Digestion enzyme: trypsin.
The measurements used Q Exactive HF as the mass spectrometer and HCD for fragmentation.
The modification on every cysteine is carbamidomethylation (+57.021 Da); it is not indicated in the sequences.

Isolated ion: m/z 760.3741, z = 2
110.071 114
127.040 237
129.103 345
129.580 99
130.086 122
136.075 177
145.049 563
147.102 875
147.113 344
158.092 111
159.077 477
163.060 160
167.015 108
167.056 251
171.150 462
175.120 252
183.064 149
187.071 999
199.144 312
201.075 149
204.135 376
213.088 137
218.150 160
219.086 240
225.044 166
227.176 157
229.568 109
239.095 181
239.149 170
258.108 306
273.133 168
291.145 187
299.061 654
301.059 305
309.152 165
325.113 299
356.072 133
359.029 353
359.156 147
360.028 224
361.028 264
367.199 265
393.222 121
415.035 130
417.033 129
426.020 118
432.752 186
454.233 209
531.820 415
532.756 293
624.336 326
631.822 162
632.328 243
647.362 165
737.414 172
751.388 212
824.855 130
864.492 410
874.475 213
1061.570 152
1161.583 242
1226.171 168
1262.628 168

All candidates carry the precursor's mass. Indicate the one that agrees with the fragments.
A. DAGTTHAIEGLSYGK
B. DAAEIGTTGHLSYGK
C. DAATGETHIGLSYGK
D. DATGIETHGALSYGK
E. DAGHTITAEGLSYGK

C = DAATGETHIGLSYGK.

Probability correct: 99%
Ion assignments: 147.113 (y1); 204.135 (y2); 367.199 (y3); 454.233 (y4); 624.336 (y6); 737.414 (y7); 874.475 (y8); 1161.583 (y11); 1262.628 (y12); 631.822 (y12(2+)); 187.071 (b2); 258.108 (b3); 359.156 (b4); 129.103 (y1-18); 130.086 (y1-17); 159.077 (a2); 110.071 (H immonium); 136.075 (Y immonium); 632.328 (y12(2+)+i)